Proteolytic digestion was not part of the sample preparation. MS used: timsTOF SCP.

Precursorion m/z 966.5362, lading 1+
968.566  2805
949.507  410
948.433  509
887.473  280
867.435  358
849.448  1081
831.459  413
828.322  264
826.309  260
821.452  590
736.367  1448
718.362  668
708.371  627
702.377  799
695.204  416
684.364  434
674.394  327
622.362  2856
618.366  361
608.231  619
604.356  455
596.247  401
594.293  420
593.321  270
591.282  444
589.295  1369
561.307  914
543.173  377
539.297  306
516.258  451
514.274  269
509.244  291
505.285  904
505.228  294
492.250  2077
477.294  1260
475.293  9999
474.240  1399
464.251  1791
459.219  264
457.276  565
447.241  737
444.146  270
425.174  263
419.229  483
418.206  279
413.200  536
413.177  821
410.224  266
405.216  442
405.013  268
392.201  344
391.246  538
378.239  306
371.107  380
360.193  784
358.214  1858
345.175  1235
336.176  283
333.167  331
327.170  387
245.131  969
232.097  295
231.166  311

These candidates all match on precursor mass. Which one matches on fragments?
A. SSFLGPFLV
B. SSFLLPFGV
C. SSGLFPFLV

C fits best. Number of matched b and y ions: 7 for A, 2 for B and 10 for C.

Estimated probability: 0.99
Peak labels: y2 = 231.17; b3 = 232.10; internal-FP = 245.13; b4-H2O = 327.17; b4 = 345.18; internal-LFP = 358.21; y3 = 378.24; internal-FPF = 392.20; internal-SGLF = 405.22; y4-H2O = 457.28; a5 = 464.25; b5-H2O = 474.24; y4 = 475.29; b5 = 492.25; internal-LFPF = 505.29; a6 = 561.31; b6 = 589.30; y5 = 622.36; a7 = 708.37; b7-H2O = 718.36; b7 = 736.37; a8 = 821.45; b8-H2O = 831.46; b8 = 849.45; precursor-NH3 = 949.51